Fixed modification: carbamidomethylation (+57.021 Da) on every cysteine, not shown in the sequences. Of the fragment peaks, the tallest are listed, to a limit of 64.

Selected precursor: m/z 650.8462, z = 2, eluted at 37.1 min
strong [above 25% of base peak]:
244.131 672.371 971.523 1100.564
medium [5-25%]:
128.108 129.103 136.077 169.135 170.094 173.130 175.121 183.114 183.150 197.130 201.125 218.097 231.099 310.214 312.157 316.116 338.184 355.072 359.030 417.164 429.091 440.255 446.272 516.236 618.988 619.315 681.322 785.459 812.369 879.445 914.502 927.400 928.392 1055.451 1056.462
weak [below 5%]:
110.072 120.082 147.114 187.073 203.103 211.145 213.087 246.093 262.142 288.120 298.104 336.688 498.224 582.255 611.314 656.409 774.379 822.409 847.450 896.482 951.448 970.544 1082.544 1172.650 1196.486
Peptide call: VTEGQ[Deamidated]IPETGLR
Est. probability: 99%
Mods: deamidation on Q5
Calculated mass: 1299.6670 Da
Error: +8.3 ppm
Matched intensity: 53%
Bonds covered: 7 of 11
Measured neutral mass: 1299.678 Da
Fragment matches:
175.121  y1
446.272  y4
672.371  y6
336.688  y6(2+)
785.459  y7
914.502  y8
971.523  y9
1100.564  y10
201.125  b2
516.236  b5
896.482  y8-H2O
1082.544  y10-H2O
183.114  b2-H2O
312.157  b3-H2O
498.224  b5-H2O
611.314  b6-H2O
173.130  a2
183.150  int(IP-CO)
187.073  int(EG)
203.103  int(TE-CO)
211.145  int(IP)
213.087  int(TE-H2O)
231.099  int(TE)
288.120  int(TEG)
298.104  int(EGQ[Deamidated]-H2O)
316.116  int(EGQ[Deamidated])
417.164  int(TEGQ[Deamidated])

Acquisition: Taxon: Homo sapiens. The enzyme used for digestion was trypsin. These are HCD spectra.